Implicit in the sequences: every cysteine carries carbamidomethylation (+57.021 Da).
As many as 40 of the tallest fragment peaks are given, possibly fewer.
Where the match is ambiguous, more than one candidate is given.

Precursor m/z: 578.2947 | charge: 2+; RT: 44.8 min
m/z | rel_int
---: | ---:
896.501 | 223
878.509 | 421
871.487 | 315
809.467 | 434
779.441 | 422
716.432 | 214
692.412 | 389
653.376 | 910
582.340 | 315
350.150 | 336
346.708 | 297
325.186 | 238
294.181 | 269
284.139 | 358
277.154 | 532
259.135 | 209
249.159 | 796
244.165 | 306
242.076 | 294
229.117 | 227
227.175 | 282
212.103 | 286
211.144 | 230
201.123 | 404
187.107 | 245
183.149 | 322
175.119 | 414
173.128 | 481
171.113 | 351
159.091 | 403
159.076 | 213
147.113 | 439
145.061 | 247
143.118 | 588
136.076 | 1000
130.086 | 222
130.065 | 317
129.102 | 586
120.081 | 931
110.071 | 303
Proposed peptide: GSDSGVAFFLR, 99%
Mods: none
Chemical formula: C52H78N14O16
Bonds covered: 6 of 10
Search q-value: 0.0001
Observed mass: 1154.575 Da
Assignments:
| m/z | ion |
|---|---|
| 120.081 | immonium F |
| 145.061 | b2 |
| 175.119 | y1 |
| 242.076 | b3-18 |
| 582.340 | y4 |
| 653.376 | y5 |
| 809.467 | y7 |
| 896.501 | y8 |

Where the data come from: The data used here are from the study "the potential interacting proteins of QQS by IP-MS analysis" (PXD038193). The specimen is from Arabidopsis thaliana. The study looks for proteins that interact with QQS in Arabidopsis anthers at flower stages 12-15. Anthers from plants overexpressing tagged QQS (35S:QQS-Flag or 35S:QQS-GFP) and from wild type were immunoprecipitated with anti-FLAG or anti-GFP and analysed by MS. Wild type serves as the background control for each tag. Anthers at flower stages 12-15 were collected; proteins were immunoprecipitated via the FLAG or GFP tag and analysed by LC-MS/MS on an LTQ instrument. Recorded for this sample: material: anthers; time: flower stage 12-15; genotype: wild type; extract: anti-FLAG immunoprecipitation. Proteins were proteolysed with trypsin. Fragmentation: HCD; instrument: LTQ.